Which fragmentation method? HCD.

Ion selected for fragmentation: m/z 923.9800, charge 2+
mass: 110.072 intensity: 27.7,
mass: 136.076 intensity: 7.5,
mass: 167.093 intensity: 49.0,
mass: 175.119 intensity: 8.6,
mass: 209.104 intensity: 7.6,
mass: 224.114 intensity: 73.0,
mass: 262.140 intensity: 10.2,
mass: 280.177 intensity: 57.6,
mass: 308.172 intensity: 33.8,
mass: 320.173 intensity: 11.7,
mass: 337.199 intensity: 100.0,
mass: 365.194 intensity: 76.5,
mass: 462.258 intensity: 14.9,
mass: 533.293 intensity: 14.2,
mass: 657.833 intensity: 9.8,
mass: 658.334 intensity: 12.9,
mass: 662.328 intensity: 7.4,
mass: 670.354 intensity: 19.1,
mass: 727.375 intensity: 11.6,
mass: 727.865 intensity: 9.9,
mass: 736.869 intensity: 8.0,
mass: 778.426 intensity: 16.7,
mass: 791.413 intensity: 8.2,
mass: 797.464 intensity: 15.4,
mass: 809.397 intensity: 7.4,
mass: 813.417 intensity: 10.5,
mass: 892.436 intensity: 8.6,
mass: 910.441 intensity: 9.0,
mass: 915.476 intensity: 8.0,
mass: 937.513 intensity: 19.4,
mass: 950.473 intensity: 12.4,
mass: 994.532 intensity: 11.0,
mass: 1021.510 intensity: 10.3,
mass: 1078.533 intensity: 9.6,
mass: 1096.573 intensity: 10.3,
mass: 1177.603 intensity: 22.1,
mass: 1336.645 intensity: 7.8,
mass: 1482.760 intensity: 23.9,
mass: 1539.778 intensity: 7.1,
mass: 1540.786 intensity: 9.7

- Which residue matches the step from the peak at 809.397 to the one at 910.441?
  The residue matching the gap of 101.044 is threonine (T), residue mass 101.048.

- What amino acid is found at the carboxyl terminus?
  It is lysine (K).

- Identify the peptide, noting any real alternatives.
  [+43.0058]-AHLPAEFTPAVHASLDK
Certainty: 99%

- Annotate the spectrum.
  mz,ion
337.199,a3
365.194,b3
224.114,a2
308.172,int(AVH)
110.072,imm H
1482.760,y14
1177.603,b11
937.513,y9
670.354,y6
462.258,y4
658.334,b12++ M+1
262.140,y2
727.865,b14-H2O++
657.833,b12++
1078.533,b10
910.441,b8
892.436,b8-H2O
736.869,b14++
209.104,int(HA)
809.397,b7
662.328,b6

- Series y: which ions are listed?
  y2, y4, y6, y9 and y14.

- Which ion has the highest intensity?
  Ion: a3. m/z: 337.199. Corresponds to the first 3 residues (AHL), charge 1+, minus CO.